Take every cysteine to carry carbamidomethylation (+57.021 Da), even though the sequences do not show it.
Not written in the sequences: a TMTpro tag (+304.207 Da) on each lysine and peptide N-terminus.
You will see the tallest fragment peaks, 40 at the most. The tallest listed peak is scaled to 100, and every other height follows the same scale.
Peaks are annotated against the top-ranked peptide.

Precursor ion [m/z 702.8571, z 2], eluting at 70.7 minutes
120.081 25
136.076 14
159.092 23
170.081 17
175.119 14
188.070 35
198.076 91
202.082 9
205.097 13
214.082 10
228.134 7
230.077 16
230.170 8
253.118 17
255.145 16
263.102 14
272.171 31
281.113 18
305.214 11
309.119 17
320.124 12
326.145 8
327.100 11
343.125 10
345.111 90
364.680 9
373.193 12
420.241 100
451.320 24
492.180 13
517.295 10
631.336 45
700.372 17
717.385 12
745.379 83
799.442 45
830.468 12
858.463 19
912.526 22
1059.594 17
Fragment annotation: 159.092: W immonium | 205.097: y1 | 305.214: tag ion | 320.124: y2 | 326.145: int(PNN) | 420.241: b1 | 517.295: b2 | 631.336: b3 | 717.385: a4 | 745.379: b4 | 830.468: a5 | 858.463: b5
Assignment: DPNNLLNDW
Estimated probability: 99%
Also possible: none in contention
PTMs: only the fixed ones | Precursor error: -0.7 ppm | Matched intensity: 35% | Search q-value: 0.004 | Protein match: 26S proteasome non-ATPase regulatory subunit 12 (PSMD12, O00232) | Residues: 420-428 | Species: Homo sapiens | Residues the ladder does not order: L6-N7

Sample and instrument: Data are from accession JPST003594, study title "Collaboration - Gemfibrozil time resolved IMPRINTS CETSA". Source organism: Homo sapiens. Digestion: trypsin. Spectra from Q Exactive, fragmentation method HCD.